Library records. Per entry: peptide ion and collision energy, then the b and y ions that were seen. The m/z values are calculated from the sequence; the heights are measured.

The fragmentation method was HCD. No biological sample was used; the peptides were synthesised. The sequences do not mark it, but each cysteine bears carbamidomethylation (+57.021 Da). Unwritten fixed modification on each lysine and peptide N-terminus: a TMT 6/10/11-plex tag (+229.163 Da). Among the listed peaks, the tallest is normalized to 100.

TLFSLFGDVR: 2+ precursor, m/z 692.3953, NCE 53
175.119: 86 "y1"
274.187: 100 "y2"
331.218: 43 "b1"
444.302: 28 "b2"
591.370: 18 "b3"
593.304: 1 "y5"
791.486: 2 "b5"

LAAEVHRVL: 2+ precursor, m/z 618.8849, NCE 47
231.170: 12 "y2"
343.254: 37 "b1"
387.271: 11 "y3"
412.243: 2 "y7(2+)"
414.291: 32 "b2"
425.753: 2 "b6(2+)"
485.328: 38 "b3"
503.803: 3 "b7(2+)"
524.330: 10 "y4"
614.371: 100 "b4"
623.399: 15 "y5"
713.440: 31 "b5"
752.441: 3 "y6"
823.478: 5 "y7"
850.498: 5 "b6"
894.516: 10 "y8"

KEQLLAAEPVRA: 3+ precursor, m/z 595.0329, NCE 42
221.642: 1 "y4(2+)"
246.156: 8 "y2"
294.218: 10 "b1(2+)"
358.739: 54 "b2(2+)"
422.768: 100 "b3(2+)"
442.277: 67 "y4"
479.310: 71 "b4(2+)"
535.852: 63 "b5(2+)"
571.371: 79 "b6(2+)"
587.428: 5 "b1"
606.889: 38 "b7(2+)"
642.357: 26 "y6"
671.411: 24 "b8(2+)"
713.394: 25 "y7"
716.471: 6 "b2"
826.478: 18 "y8"
844.529: 7 "b3"
939.562: 7 "y9"
957.613: 4 "b4"
1067.621: 6 "y10"
1070.697: 2 "b5"
1141.734: 2 "b6"
1196.663: 5 "y11"

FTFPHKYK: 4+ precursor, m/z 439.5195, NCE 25
345.223: 10 "y4(3+)"
376.276: 12 "y1"
377.239: 9 "b1"
377.574: 57 "y5(3+)"
406.246: 37 "b6(3+)"
426.597: 2 "y6(3+)"
430.237: 24 "b5(2+)"
448.802: 100 "y3(2+)"
460.280: 7 "y7(3+)"
460.601: 7 "b7(3+)"
478.286: 38 "b2"
517.332: 71 "y4(2+)"
539.339: 39 "y2"
565.858: 58 "y5(2+)"
608.866: 1 "b6(2+)"
625.355: 73 "b3"
639.392: 1 "y6(2+)"
689.916: 2 "y7(2+)"
722.407: 3 "b4"

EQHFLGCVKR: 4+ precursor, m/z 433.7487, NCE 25
175.119: 6 "y1"
312.669: 42 "b3(2+)"
359.213: 13 "b1"
370.221: 2 "y7(3+)"
386.203: 21 "b4(2+)"
396.242: 1 "y4(2+)"
415.908: 10 "y8(3+)"
424.752: 41 "y5(2+)"
442.745: 5 "b5(2+)"
458.594: 4 "y9(3+)"
471.256: 2 "b6(2+)"
481.294: 100 "y6(2+)"
487.271: 36 "b2"
519.959: 6 "b9(3+)"
551.271: 2 "b7(2+)"
554.829: 93 "y7(2+)"
623.358: 4 "y8(2+)"
624.330: 25 "b3"

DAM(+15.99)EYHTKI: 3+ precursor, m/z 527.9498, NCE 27
345.197: 8 "b1"
364.237: 49 "y4(2+)"
416.234: 4 "b2"
445.768: 66 "y5(2+)"
489.360: 51 "y2"
496.721: 69 "b6(2+)"
510.290: 3 "y6(2+)"
547.245: 37 "b7(2+)"
563.270: 9 "b3"
590.407: 100 "y3"
619.326: 7 "y8(2+)"
692.312: 49 "b4"
727.466: 24 "y4"
855.376: 27 "b5"

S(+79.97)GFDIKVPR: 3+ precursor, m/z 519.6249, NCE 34
175.119: 13 "y1"
272.172: 16 "y2"
364.753: 5 "y4(2+)"
371.240: 3 "y3"
397.169: 8 "b1"
421.295: 100 "y5(2+)"
478.808: 7 "y6(2+)"
552.342: 2 "y7(2+)"
580.853: 18 "y8(2+)"
593.817: 14 "b6(2+)"
601.258: 3 "b3"
691.878: 3 "b8(2+)"
716.285: 16 "b4"